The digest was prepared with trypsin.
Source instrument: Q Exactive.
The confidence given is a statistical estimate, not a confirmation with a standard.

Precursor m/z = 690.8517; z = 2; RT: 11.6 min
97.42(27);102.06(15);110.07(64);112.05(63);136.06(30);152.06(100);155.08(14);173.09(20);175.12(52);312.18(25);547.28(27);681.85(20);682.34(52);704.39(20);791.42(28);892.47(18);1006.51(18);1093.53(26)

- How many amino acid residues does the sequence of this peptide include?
  The peptide has 13 residues.

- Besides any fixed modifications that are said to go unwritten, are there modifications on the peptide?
  None to report.

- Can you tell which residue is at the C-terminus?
  Arginine, i.e. R.

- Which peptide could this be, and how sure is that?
    SSLSNTSHAAIHR, 99%

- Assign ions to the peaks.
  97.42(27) ?;102.06(15) ?;110.07(64) H immonium;112.05(63) ?;136.06(30) ?;152.06(100) ?;155.08(14) ?;173.09(20) ?;175.12(52) y1;312.18(25) y2;547.28(27) y10^2;681.85(20) precursor-18^2;682.34(52) precursor-17^2;704.39(20) y6;791.42(28) y7;892.47(18) y8;1006.51(18) y9;1093.53(26) y10

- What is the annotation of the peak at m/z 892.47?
  m/z 892.47 is labelled y8, which refers to the last 8 residues (TSHAAIHR), charge 1+.

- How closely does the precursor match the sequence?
  The deviation from the calculated m/z of 690.8526 is -1.3 ppm.

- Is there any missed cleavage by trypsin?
  None were missed.

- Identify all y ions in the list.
  y1, y2, y6, y7, y8, y9 and y10.